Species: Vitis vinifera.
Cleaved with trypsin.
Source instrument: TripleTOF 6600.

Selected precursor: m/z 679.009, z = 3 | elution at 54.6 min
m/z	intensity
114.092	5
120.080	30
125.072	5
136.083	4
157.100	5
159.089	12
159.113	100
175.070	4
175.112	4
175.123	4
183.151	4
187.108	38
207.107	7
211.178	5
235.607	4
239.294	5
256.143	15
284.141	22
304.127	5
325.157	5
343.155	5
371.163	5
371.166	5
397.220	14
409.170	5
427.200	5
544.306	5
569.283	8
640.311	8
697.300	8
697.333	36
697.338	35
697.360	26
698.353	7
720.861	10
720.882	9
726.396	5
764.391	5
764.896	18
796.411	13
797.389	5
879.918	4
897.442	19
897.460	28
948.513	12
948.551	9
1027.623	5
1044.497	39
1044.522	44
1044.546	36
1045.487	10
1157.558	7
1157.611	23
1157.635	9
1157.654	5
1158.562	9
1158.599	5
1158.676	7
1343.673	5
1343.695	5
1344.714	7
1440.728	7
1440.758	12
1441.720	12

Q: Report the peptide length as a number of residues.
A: 19 residues.

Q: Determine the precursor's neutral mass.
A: It is 2034.005 Da, since (m/z − 1.00728) × 3 gives that value.

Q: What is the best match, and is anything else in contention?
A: SVSSFSPWIFTVGAAAHDR
Match probability: 0.99
Competing matches: none

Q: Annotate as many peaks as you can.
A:
175.123: y1
427.200: y3
569.283: y5
640.311: y6
697.338: y7
796.411: y8
897.460: y9
1044.522: y10
1157.611: y11
1343.695: y12
1440.728: y13
720.882: y13++
764.391: y14++
187.108: b2
343.155: b4-H2O
159.113: a2
157.100: internal VG
175.070: internal SS
256.143: internal PW-CO
284.141: internal PW
397.220: internal PWI
409.170: internal SSFS
120.080: immonium F
698.353: y7 M+1
1344.714: y12 M+1

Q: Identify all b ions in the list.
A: b2.

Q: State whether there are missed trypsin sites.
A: It has none.